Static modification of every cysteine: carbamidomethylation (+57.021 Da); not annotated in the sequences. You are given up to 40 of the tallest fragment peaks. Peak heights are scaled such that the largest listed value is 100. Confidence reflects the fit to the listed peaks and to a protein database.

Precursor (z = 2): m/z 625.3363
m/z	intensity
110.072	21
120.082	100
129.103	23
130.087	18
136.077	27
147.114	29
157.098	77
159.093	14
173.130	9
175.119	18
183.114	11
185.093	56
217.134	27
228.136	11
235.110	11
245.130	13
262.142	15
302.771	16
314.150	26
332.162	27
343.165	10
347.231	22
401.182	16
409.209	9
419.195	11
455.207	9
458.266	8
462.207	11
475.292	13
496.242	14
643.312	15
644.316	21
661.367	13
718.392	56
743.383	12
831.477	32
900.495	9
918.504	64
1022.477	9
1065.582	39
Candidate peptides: {"SPFSLGWQTVK": "99%"}
Chemical formula: C59H88N14O16; Matched intensity: 75%; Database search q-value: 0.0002
Matched peaks: immonium F 120.082 | y1-H2O 129.103 | y1-NH3 130.087 | y1 147.114 | a2 157.098 | immonium W 159.093 | b2 185.093 | int PF-CO 217.134 | int FS 235.110 | int PF 245.130 | b3-H2O 314.150 | b3 332.162 | y3 347.231 | b4-H2O 401.182 | b4 419.195 | y4-NH3 458.266 | y4 475.292 | y5 661.367 | y6 718.392 | y7 831.477 | y8-H2O 900.495 | y8 918.504 | y9 1065.582
Another precursor seems to contribute: LNDYVFSFDK/2 at m/z 624.30, with b2 228.136 | y2 262.142 | b3 343.165 | y3 409.209 | y4 496.242 | y5 643.312

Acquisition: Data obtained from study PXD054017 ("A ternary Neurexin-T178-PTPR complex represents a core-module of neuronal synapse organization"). Species listed for the study: Mus musculus and Rattus norvegicus. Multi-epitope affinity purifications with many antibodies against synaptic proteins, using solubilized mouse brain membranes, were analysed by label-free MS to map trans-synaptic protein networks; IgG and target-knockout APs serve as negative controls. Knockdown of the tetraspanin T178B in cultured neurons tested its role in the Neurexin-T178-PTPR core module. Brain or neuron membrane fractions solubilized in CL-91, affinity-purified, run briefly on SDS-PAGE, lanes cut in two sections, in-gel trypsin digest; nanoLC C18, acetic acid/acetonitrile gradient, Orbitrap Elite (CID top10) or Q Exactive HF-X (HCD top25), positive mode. The protease used was trypsin. Fragmentation type: HCD.